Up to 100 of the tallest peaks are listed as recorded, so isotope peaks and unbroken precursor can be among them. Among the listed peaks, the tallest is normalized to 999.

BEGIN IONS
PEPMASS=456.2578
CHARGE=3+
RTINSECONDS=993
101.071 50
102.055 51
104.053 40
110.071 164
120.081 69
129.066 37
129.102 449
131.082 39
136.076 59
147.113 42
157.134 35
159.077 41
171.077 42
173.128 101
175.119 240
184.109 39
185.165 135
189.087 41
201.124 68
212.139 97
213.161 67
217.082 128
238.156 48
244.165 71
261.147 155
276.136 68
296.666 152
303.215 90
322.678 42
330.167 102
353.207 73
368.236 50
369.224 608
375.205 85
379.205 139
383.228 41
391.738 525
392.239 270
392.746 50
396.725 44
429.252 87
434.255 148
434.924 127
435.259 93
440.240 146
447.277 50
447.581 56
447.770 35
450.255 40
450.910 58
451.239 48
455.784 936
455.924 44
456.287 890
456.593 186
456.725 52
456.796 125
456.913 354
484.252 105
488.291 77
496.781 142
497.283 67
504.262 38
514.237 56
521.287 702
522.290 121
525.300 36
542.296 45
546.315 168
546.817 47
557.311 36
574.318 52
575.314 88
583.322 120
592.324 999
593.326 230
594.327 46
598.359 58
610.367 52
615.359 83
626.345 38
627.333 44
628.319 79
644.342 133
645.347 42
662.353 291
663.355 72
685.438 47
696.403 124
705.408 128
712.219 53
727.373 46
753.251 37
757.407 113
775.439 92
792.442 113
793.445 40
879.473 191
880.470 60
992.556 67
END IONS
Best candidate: M[+15.9949]KVLSSLASMKR (99%)
PTMs: oxidation on M1
Molecular formula: C57H107N17O17S2
From protein: Large ribosomal subunit protein bL36 (rpmJ, B2ULH4)
Organism: Akkermansia muciniphila
Observed mass: 1365.752 Da
Stretches of unproven order: none
Explained peaks:
  104.053 immonium M
  131.082 int AS-CO
  159.077 int AS
  173.128 int LS-CO
  175.119 y1+
  185.165 int VL-CO
  201.124 int LS
  212.139 b2-CH4SO+
  213.161 int VL
  261.147 y4++
  276.136 b2+
  296.666 y5++
  303.215 y2+
  322.678 b6-H2O++
  353.207 y6++
  375.205 b3+
  396.725 y7++
  434.255 y3+
  434.924 precursor-CH4SO+++
  435.259 precursor-CH4SO+++ M+1
  440.240 y8++
  450.255 precursor-H2O+++
  488.291 b4+
  496.781 y9++
  497.283 y9++ M+1
  504.262 y4-NH3+
  521.287 y4+
  522.290 y4+ M+1
  546.315 y10++
  546.817 y10++ M+1
  557.311 b5-H2O+
  574.318 y5-H2O+
  592.324 y5+
  593.326 y5+ M+1
  594.327 y5+ M+2
  598.359 b6-CH4SO+
  610.367 y11++
  644.342 b6-H2O+
  645.347 b6-H2O+ M+1
  662.353 b6+
  663.355 b6+ M+1
  705.408 y6+
  775.439 b7+
  792.442 y7+
  793.445 y7+ M+1
  879.473 y8+
  880.470 y8+ M+1
  992.556 y9+

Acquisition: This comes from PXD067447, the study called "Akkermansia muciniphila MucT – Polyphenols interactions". Source species: Akkermansia muciniphila ATCC BAA-835. Sample details: strain: MucT (ATCC BAA-835); material: cells; medium: basal medium; treatment: vehicle control; time: 21 h. Digest: trypsin. Acquisition: HCD on Orbitrap Exploris 480.